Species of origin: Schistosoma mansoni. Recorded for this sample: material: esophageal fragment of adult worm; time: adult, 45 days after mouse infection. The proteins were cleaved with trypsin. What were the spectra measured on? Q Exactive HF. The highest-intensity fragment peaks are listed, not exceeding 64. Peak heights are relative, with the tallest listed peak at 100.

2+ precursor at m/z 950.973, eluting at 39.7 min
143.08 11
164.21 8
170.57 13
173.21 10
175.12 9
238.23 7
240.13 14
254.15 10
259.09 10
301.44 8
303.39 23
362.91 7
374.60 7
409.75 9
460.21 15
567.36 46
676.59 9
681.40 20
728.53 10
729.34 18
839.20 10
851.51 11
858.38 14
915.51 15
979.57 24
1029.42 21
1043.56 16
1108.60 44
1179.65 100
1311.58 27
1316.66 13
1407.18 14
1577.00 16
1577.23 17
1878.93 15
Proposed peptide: AAEEEKAEQAVNPLVM[Oxidation]R [highly likely]
From protein: Clathrin heavy chain (A0A3Q0KQD5) | Location: 1624-1640 | Protein's organism: Schistosoma mansoni | Measured neutral mass: 1899.931 Da
Fragment ions: 143.08 is b2+; 175.12 is y1+; 567.36 is y5-CH4SO+; 681.40 is y6-CH4SO+; 729.34 is b7+; 851.51 is y8-CH4SO+; 858.38 is b8+; 915.51 is y8+; 979.57 is y9-CH4SO+; 1043.56 is y9+; 1108.60 is y10-CH4SO+; 1179.65 is y11-CH4SO+